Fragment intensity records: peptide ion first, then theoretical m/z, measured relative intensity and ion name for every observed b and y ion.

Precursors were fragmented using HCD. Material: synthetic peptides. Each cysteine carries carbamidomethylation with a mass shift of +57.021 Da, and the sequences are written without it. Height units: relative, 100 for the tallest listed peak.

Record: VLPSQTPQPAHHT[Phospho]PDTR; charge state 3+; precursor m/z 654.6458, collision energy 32
175.119	10	y1+
213.160	16	b2+
276.167	100	y2+
472.193	8	y7++
488.246	50	y4+
556.238	21	y9++
668.793	41	y11++
719.317	29	y12++
875.389	30	y15++
1111.468	10	y9+

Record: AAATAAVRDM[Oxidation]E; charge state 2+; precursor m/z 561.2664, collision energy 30
143.081	61	b2+
148.060	5	y1+
214.119	37	b3+
295.096	3	y2+
315.166	33	b4+
368.668	2	y6++
386.203	14	b5+
404.187	5	y7++
410.123	4	y3+
454.711	8	y8++
457.241	6	b6+
490.229	3	y9++
556.309	1	b7+
566.224	33	y4+
665.292	50	y5+
712.410	4	b8+
736.329	100	y6+
807.367	89	y7+
827.437	3	b9+
908.414	53	y8+
974.472	1	b10+
979.451	29	y9+
1050.488	2	y10+

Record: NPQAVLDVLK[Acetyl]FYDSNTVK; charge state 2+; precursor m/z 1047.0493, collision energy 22
340.162	8	b3+
347.229	8	y3+
411.199	44	b4+
510.267	48	b5+
548.304	8	y5+
623.351	34	b6+
663.331	30	y6+
738.378	17	b7+
826.394	32	y7+
837.446	41	b8+
924.462	9	b16++
941.501	29	y16++
950.531	43	b9+
973.463	100	y8+
990.028	46	y17++
1120.636	44	b10+
1143.568	65	y9+
1256.652	52	y10+
1267.704	17	b11+
1355.721	17	y11+
1430.768	8	b12+
1470.747	52	y12+
1545.795	10	b13+
1583.832	53	y13+
1682.900	24	y14+
1753.937	6	y15+